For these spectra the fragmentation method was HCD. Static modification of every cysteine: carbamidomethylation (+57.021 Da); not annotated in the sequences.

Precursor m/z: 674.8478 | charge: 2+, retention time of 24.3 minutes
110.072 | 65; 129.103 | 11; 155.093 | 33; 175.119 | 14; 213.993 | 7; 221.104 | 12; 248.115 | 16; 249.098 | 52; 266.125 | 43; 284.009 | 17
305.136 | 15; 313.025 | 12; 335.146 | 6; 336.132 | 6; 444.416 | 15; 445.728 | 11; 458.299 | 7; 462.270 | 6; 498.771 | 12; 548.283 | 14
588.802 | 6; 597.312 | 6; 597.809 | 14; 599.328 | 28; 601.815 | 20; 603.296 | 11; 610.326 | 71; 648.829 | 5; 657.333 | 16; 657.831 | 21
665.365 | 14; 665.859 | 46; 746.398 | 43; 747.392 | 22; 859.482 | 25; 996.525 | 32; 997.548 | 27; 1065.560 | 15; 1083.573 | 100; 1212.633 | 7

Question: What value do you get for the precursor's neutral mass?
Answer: 1347.681 Da, calculated as (m/z − 1.00728) × 2.

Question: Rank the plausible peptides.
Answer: HQSHLFHTVSR (confidence 99%)

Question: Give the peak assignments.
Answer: {"H immonium": 110.07, "y1": 175.12, "b2-H2O": 248.12, "b2-NH3": 249.10, "b2": 266.13, "b3-H2O": 335.15, "b3-NH3": 336.13, "y4": 462.27, "y8^2": 498.77, "y10-H2O^2": 597.31, "y10-NH3^2": 597.81, "y5": 599.33, "b5": 603.30, "y6": 746.40, "y7": 859.48, "y8": 996.53, "y9-H2O": 1065.56, "y9": 1083.57}